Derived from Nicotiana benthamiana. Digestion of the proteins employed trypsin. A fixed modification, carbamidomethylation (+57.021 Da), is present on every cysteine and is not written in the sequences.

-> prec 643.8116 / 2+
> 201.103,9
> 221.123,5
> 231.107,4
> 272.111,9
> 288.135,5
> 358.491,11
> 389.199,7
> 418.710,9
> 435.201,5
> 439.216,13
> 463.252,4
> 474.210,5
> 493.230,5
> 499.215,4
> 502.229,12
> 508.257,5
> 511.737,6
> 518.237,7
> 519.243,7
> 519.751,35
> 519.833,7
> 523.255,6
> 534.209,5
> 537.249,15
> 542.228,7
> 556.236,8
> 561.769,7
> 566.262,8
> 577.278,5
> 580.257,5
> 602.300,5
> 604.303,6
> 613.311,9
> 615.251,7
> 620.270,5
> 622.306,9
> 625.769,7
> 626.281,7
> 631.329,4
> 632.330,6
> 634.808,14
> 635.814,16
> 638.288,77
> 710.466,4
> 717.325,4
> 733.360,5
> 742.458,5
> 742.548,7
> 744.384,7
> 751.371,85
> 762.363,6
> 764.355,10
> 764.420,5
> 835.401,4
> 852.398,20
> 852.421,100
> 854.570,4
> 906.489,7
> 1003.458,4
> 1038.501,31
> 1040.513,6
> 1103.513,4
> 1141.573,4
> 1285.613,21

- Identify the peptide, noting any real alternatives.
  FTWTIDNFSR, probability 0.99

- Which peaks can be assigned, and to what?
  y4+ at 523.255, y5+ at 638.288, y6+ at 751.371, y7+ at 852.421, y8+ at 1038.501, y8++ at 519.751, b3+ at 435.201, b6+ at 764.355, y5-H2O+ at 620.270, y6-H2O+ at 733.360, y7-NH3+ at 835.401, y9-NH3++ at 561.769, b4-H2O+ at 518.237, b5-H2O+ at 631.329, parent-H2O++ at 634.808, internal-TW at 288.135

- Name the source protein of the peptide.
  ubiquitinyl hydrolase 1 (LOC104242015, A0A1U7XTC5, Nicotiana sylvestris), residues 62 to 71; the same sequence is also encoded elsewhere (other genes: 10).

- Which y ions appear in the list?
  y4, y5, y6, y7 and y8.

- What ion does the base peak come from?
  m/z 852.421 is identified as y7+, representing the last 7 residues (TIDNFSR), charge 1+.

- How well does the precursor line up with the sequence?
  theoretical_mz=643.8118; error=-0.4 ppm.